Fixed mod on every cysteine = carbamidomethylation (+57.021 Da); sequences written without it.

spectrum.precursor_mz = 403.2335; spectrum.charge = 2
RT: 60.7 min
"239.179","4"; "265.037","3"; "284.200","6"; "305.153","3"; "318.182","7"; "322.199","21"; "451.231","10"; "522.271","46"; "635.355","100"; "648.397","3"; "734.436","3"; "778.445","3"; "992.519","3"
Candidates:
- AVIAEFR: 95%
Modifications: none
Formula: C37H60N10O10
Monoisotopic mass: 804.4494 Da
Cleavages seen: 4 of 6
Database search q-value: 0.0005
Residues the ladder does not order: E5-R7
Matched peaks: {"y3 +EFR": 451.23, "y4 +A": 522.27, "y5 +I": 635.36, "y5++": 318.18, "y6 +V": 734.44, "b3 +AVI": 284.20}

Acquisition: Organism of origin: Xenopus laevis. Sample details: material: chromatin immunoprecipitate from sperm nuclei replicated in egg extract; extract: formaldehyde cross-linked chromatin immunoprecipitation, in-gel tryptic digest. Digestion of the proteins employed trypsin. Mass spectrometer: TripleTOF 4600.